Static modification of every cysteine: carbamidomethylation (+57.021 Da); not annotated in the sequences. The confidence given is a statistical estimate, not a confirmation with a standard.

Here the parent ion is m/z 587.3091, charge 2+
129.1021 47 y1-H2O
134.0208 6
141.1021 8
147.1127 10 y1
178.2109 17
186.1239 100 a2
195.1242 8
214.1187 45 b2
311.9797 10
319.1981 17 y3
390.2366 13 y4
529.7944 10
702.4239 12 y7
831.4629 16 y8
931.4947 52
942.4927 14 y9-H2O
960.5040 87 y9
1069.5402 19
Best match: NVEEAQLAATK
Match probability: 99%
Also possible: none found
Mods: none | Chemical formula: C49H84N14O19 | Precursor error: -0.1 ppm | Bonds covered: 6 of 10 | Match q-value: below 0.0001

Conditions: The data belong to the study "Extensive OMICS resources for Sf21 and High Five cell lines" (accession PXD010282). Species in the dataset: Spodoptera frugiperda and Trichoplusia ni. Conditions of this sample: strain: High Five; material: cells; extract: tryptic peptides, high pH reversed-phase prefractionated; method: MaxQuant Andromeda peak list, HCD FTMS. Proteolysis was carried out with trypsin. The peak lists were processed by MaxQuant, which moves fragments of known charge to their 1+ m/z.